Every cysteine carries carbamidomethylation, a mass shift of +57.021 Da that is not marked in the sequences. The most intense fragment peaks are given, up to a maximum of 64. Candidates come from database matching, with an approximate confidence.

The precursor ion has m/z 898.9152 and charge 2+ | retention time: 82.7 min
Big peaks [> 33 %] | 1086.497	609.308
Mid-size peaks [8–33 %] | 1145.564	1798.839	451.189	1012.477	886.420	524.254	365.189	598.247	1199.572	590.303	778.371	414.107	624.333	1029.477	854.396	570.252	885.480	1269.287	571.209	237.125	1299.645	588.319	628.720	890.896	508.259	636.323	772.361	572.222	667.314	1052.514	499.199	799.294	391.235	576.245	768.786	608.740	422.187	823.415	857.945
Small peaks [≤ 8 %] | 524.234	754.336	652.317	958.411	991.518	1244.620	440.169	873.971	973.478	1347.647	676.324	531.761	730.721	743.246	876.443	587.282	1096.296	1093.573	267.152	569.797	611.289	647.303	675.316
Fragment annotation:
237.13,a2
365.19,y3
451.19,b4
570.25,a5
598.25,b5
609.31,y5
772.36,y6
1029.48,y8
1086.50,y9
1199.57,y10
Possible sequences:
#1 TYADFLGEQYMISMK, 99%
PTMs: none | Molecular formula: C81H121N17O25S2 | Calculated mass: 1795.8161 Da | Error: -0.1 ppm | Matched intensity: 32% | Bond coverage: 7 of 14 | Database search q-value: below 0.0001 | Stretches of unproven order: T1-D4, E8-Q9, M11-I12, S13-K15

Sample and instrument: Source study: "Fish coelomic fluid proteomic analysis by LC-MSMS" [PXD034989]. Proteins were proteolysed with trypsin. Instrument | timsTOF Pro.